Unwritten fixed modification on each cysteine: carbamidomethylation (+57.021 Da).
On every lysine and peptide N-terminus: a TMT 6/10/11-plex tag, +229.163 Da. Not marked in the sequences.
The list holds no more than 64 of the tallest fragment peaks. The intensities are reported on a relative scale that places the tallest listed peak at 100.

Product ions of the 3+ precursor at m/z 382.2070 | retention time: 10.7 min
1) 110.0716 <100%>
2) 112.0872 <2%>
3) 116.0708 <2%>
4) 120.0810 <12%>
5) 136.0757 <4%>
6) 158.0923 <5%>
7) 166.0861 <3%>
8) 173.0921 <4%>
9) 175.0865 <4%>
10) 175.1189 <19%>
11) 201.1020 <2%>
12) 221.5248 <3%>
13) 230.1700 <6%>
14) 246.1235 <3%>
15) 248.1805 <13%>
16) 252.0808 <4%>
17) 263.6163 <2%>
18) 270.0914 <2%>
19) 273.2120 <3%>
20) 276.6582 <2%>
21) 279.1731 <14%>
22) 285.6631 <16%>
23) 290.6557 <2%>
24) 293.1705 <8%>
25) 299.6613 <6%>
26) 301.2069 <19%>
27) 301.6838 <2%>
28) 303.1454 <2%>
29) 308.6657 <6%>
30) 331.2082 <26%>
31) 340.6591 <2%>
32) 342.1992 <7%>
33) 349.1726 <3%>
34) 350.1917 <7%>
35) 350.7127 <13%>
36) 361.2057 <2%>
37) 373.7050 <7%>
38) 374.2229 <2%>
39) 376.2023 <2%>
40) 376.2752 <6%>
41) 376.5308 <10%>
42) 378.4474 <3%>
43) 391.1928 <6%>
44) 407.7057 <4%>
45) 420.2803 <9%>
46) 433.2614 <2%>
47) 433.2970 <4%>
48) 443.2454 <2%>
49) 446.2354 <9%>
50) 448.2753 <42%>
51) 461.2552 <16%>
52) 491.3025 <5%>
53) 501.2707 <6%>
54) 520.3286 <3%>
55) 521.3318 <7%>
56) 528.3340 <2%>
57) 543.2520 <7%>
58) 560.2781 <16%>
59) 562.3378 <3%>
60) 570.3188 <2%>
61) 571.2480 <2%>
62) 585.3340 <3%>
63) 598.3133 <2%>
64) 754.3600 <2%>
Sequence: AFHNDGVR 99%
Chemical formula: C47[13C]4H78N15[15N]O14; Precursor error: +0.3 ppm; Intensity explained: 61%; Backbone bonds with an ion: 6 of 7; Termini: one end was not made by the enzyme; Residues whose order the peaks leave open: G6-V7
Explained peaks:
175.1189,y1
331.2082,y3
446.2354,y4
560.2781,y5
349.1726,y6++
301.2069,b1
448.2753,b2
585.3340,b3
293.1705,b3++
350.1917,b4++
407.7057,b5++
158.0923,y1-NH3
543.2520,y5-NH3
340.6591,y6-NH3++
273.2120,a1
420.2803,a2
376.2023,prec-H2O+++
376.5308,prec-NH3+++
110.0716,immonium H
112.0872,immonium R-NH3
120.0810,immonium F
230.1700,intact tag

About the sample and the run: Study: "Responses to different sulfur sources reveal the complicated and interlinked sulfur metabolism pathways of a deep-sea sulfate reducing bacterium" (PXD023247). Sample species: Oceanidesulfovibrio marinus. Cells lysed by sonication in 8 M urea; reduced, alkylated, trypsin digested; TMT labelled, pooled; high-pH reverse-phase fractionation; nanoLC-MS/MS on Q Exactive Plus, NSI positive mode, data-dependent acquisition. Sample conditions: run type: fraction series; strain: CS1; material: cells. The peptides come from proteins digested with trypsin. Instrument used: Q Exactive Plus. Fragmentation used: HCD.